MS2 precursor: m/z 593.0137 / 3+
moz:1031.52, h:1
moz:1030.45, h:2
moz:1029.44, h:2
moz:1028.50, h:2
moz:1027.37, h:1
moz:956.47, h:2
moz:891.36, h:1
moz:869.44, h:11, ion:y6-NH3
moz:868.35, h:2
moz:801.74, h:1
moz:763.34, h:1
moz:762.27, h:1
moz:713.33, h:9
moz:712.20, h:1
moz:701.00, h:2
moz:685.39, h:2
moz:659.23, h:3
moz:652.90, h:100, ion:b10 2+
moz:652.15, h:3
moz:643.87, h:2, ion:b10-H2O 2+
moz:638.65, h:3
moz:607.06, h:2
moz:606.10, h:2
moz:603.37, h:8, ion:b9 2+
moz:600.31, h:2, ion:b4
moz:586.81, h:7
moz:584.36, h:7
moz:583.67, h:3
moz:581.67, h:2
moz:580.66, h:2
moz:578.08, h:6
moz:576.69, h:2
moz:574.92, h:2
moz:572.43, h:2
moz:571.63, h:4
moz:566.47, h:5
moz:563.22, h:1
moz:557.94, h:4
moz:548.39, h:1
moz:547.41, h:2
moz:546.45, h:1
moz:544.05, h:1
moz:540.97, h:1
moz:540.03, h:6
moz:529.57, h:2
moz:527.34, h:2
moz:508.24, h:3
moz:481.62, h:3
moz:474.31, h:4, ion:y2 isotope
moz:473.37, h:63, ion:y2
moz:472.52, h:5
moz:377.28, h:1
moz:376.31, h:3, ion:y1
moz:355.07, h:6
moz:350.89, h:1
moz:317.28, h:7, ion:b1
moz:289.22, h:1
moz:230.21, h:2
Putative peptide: [TMT6plex]-SLAVYQADQVPK[TMT6plex]
Match probability: 99%
Modifications: a TMT 6/10/11-plex tag on the N-terminus and a TMT 6/10/11-plex tag on K12; Calculated mass: 1776.0187 Da; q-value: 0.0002; Protein match: Ectopic P granules protein 5 homolog (Epg5, Q80TA9); Location: 404-415; Taxon: Mus musculus; Order taken from the database: L2-V4, Y5-Q9

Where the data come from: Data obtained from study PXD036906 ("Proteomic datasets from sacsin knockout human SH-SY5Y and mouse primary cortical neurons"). Organism of origin: Mus musculus. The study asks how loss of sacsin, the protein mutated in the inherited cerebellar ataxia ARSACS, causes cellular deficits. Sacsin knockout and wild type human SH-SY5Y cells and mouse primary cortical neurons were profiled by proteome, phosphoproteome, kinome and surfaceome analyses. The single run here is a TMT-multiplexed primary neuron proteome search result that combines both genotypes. The digesting enzyme was trypsin. The spectra were recorded with CID fragmentation. Low-resolution MS/MS; allow 0.5 m/z on fragment masses.